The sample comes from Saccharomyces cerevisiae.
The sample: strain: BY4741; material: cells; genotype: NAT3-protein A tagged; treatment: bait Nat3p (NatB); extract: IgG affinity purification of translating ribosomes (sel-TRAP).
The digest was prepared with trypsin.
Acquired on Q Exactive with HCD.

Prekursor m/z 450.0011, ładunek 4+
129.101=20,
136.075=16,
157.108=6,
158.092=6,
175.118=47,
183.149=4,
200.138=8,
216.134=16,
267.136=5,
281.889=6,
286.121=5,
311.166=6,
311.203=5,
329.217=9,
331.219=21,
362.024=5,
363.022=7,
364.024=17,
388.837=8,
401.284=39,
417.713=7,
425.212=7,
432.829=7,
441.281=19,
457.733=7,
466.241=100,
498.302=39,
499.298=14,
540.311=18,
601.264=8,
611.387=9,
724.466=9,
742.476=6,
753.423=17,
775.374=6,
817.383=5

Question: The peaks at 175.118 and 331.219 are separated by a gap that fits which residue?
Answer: The interval measures 156.101 and matches arginine (R), residue mass 156.101.

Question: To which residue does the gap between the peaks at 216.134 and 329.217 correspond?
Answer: A residue mass of 113.084, that of leucine or isoleucine (L/I), matches the observed gap of 113.083.

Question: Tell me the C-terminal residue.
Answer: Arginine, i.e. R.

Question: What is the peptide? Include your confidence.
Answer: SKIPNVNIPGMLSDRR (0.99)

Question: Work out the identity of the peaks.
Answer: y8(2+) (466.241), y1 (175.118), y2 (331.219), b5 (540.311), b7 (753.423), b2 (216.134), b3 (329.217), int PGMLSD (601.264), int PNVN (425.212), y7(2+) (417.713), y1-NH3 (158.092), y1-H2O (157.108), y8(3+) (311.166), int PGM (286.121), b3-H2O (311.203)

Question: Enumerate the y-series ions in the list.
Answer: y1, y2, y7 and y8.

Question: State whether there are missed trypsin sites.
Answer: The peptide has 2, after K2 and R15.

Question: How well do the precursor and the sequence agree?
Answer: Calc. m/z 450.0004, error +1.4 ppm.